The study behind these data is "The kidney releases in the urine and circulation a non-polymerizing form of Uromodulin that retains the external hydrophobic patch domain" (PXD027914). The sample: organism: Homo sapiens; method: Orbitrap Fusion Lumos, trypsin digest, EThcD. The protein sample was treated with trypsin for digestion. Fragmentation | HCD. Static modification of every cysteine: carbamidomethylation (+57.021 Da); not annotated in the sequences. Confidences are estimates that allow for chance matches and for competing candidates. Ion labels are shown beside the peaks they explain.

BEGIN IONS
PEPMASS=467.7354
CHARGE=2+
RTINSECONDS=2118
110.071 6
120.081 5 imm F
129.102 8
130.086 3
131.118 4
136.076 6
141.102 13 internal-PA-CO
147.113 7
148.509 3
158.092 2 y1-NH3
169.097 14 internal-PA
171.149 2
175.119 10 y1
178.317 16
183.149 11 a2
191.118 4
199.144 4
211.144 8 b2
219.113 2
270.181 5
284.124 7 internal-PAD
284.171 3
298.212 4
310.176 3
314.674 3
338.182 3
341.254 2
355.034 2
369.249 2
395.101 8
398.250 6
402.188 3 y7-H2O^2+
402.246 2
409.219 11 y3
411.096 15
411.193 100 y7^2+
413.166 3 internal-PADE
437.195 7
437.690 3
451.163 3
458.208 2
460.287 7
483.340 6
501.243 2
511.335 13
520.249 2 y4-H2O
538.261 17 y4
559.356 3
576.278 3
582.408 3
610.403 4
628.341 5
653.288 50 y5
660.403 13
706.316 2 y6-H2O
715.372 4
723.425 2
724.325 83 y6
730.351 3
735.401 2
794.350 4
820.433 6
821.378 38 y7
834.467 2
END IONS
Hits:
- LPADEFSR: high, 99%
Chemical formula: C41H63N11O14
Monoisotopic mass: 933.4556 Da
Precursor mass error: +0.7 ppm
Share of listed intensity explained: 64%
Bond coverage: 6 of 7
Precursor neutral mass: 933.456 Da
Order not fixed by the main ion series: F6-S7